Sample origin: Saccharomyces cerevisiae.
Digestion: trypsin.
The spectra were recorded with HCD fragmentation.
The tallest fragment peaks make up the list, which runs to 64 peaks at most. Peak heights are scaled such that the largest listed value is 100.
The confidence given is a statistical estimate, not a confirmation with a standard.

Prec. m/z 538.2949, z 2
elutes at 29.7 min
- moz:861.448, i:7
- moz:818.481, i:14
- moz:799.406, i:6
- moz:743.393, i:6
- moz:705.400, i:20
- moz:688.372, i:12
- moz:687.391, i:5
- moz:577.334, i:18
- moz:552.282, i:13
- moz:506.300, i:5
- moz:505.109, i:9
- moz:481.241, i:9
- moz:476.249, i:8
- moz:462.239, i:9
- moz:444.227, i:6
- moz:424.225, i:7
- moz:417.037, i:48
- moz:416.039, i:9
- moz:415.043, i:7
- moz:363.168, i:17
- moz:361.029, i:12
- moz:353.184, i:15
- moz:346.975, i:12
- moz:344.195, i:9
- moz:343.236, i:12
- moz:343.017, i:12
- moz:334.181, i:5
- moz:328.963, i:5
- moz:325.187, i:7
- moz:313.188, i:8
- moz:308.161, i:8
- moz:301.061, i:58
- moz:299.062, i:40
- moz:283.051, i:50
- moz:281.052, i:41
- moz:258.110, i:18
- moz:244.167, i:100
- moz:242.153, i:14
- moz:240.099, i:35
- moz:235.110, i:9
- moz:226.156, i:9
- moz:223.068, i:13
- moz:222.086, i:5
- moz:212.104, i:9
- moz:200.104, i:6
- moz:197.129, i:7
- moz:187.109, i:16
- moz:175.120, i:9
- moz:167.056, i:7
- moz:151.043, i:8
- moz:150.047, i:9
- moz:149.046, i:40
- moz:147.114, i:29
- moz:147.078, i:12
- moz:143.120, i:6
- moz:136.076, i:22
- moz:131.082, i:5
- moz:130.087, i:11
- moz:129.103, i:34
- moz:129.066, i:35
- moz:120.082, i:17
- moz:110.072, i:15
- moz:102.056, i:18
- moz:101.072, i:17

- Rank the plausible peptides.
  EQIQAYVPK (99%)

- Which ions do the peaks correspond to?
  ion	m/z
imm Q	101.072
a1	102.056
y1-H2O	129.103
y1-NH3	130.087
imm Y	136.076
y1	147.114
y2-H2O	226.156
b2-H2O	240.099
y2	244.167
b2	258.110
internal IQA	313.188
y3	343.236
b3-H2O	353.184
internal QAY	363.168
internal QAYV	462.239
b4-H2O	481.241
y4	506.300
b5-H2O	552.282
y5	577.334
y6-NH3	688.372
y6	705.400
y7	818.481

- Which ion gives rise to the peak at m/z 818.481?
  m/z 818.481 corresponds to y7, i.e. the last 7 residues (IQAYVPK), charge 1+.

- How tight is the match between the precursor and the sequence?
  The m/z calculates to 538.2928, so the error is +4.0 ppm.

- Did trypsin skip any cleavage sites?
  The peptide contains none.